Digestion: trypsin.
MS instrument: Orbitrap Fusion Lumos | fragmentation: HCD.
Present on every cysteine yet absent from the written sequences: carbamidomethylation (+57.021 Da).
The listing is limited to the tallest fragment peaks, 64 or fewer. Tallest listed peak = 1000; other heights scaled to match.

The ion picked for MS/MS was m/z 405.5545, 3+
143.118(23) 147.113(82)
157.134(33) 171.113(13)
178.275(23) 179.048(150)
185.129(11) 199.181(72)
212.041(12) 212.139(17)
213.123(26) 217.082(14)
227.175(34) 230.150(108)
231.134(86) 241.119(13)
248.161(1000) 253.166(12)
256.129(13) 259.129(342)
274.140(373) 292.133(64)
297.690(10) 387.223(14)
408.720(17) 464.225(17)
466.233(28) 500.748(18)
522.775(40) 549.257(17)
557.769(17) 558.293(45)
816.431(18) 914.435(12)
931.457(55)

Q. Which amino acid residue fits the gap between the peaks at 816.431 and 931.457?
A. A difference of 115.026 is observed; it matches aspartate (D), residue mass 115.027.

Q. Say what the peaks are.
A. y1+ (147.113), y7+ (816.431), y7++ (408.720), y8+ (931.457), y8++ (466.233), y9++ (522.775), y10++ (558.293), b2+ (171.113), y2-NH3+ (259.129), y8-NH3+ (914.435), a2+ (143.118)

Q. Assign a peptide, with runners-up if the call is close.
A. VAIDNARAQEK 0.99

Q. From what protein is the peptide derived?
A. Dachshund homolog 1 (DACH1, Q9UI36, Homo sapiens), residues 631 to 641 (other genes whose proteins hold it: 1).

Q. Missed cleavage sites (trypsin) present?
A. No cut occurred after R7, so the count is 1.